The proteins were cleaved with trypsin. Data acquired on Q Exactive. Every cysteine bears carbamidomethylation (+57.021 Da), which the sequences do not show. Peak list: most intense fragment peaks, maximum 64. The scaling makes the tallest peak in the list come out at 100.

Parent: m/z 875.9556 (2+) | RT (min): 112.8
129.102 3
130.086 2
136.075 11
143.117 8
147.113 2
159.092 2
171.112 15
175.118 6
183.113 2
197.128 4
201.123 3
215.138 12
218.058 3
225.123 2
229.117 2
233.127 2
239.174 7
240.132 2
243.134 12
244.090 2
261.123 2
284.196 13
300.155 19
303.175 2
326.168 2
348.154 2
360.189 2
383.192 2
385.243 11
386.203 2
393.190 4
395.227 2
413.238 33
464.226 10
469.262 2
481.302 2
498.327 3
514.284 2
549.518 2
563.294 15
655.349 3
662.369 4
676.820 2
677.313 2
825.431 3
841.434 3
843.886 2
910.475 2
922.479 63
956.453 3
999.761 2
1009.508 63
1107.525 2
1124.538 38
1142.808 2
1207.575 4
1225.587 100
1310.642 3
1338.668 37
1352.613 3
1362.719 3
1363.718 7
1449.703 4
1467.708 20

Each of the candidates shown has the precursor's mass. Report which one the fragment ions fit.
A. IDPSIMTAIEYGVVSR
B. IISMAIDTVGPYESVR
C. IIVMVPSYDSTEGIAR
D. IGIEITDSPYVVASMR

Final answer: D, IGIEITDSPYVVASMR. b and y ions matched: 3 for A, 1 for B, 1 for C and 15 for D.

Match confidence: secure, 99%
Fragment matches:
mz,ion
175.118,y(1)
393.190,y(3)
464.226,y(4)
563.294,y(5)
662.369,y(6)
825.431,y(7)
922.479,y(8)
1009.508,y(9)
1124.538,y(10)
1225.587,y(11)
1338.668,y(12)
1467.708,y(13)
171.112,b(2)
284.196,b(3)
413.238,b(4)
1207.575,y(11)-18
1449.703,y(13)-18
395.227,b(4)-18
143.117,a(2)
385.243,a(4)
197.128,internal IT-18
215.138,internal IT
225.123,internal IE-18
233.127,internal PY-28
243.134,internal IE
261.123,internal PY
300.155,internal GIE
348.154,internal SPY
360.189,internal PYV
136.075,Y immonium